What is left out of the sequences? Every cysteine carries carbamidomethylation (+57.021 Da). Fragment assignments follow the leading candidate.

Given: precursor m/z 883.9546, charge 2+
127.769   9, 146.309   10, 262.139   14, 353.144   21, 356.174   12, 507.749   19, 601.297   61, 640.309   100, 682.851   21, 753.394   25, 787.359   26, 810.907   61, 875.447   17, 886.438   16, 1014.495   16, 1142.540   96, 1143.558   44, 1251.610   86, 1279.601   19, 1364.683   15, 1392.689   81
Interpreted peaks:
* 262.139 = y2
* 507.749 = b9^2+
* 601.297 = b5
* 640.309 = b11^2+
* 682.851 = y12-18^2+
* 753.394 = b13^2+
* 787.359 = b7
* 810.907 = b14^2+
* 875.447 = precursor-17^2+
* 886.438 = b8
* 1014.495 = b9
* 1142.540 = b10
* 1251.610 = a11
* 1279.601 = b11
* 1364.683 = y12-18
* 1392.689 = b12
Ranking:
- IRDTDGEVQQHLLDK, firm, 99%
PTMs: none; Calculated mass: 1765.8959 Da; Precursor error: -0.7 ppm; Share of listed intensity explained: 87%; Species: Trichoplusia ni; Residues the ladder does not order: I1-D5, G6-E7

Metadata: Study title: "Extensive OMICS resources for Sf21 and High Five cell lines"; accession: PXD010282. The study covers Spodoptera frugiperda and Trichoplusia ni. Experimental condition: strain: High Five; material: cells; extract: tryptic peptides, high pH reversed-phase prefractionated; method: MaxQuant Andromeda peak list, HCD FTMS. Proteins were digested with trypsin. Fragment m/z values are singly charged equivalents where a charge could be assigned, and as recorded otherwise.